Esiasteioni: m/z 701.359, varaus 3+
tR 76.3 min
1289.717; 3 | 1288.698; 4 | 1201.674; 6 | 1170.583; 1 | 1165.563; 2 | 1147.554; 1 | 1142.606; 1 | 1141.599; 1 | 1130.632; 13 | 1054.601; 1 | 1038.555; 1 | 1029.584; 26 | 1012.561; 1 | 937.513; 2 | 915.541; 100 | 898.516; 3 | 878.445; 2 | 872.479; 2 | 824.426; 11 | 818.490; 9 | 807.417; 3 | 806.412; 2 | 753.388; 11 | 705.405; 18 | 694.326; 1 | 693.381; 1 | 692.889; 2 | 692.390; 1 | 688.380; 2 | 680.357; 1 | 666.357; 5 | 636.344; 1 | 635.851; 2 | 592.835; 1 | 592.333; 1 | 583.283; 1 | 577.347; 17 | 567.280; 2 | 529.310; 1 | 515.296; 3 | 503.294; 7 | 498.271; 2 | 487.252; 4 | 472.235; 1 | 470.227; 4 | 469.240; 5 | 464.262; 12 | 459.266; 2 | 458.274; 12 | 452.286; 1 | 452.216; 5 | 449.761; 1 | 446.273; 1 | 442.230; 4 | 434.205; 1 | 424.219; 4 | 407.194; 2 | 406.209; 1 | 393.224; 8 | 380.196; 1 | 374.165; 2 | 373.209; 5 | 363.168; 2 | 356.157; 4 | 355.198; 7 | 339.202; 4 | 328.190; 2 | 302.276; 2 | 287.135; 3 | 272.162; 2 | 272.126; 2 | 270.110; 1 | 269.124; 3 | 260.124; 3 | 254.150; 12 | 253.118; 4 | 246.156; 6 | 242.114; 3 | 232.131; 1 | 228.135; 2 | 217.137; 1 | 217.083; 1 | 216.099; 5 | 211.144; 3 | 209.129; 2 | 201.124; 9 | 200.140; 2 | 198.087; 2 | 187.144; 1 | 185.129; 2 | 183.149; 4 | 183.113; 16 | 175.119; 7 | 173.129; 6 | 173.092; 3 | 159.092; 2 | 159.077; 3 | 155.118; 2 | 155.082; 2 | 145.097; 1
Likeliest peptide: YKDGVMLAADTLASYGSLAR, 0.90
Matched intensity: 14%; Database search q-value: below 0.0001; Protein: Proteasome subunit beta (Psb4, D8LRR1); Protein's organism: Ectocarpus siliculosus
Explained peaks: 824.43 (y8); 753.39 (y7); 503.29 (y5); 175.12 (y1); 246.16 (y2); 666.36 (y6); 807.42 (b7); 878.45 (b8); 937.51 (y9); 1165.56 (b11); 806.41 (y8-H2O); 407.19 (b3); 583.28 (b11²⁺); 1147.55 (b11-H2O); 446.27 (y4); 1038.56 (y10); 694.33 (b6)
Likely interfering peptide: LSATNPLQLAFAR, charge 2, m/z 701.40; its peaks: 201.12 (b2); 272.16 (b3); 373.21 (b4); 393.22 (y3); 464.26 (y4); 487.25 (b5); 577.35 (y5); 705.41 (y6); 818.49 (y7); 915.54 (y8); 1029.58 (y9); 1130.63 (y10); 1201.67 (y11); 1288.70 (y12)

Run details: Organism: Ectocarpus siliculosus. Recorded for this sample: strain: Ec32; material: histones from isolated nuclei; extract: acid-extracted histones, SDS-PAGE gel band, protease digest. Digest: trypsin. MS instrument: Q Exactive HF-X | fragmentation: HCD.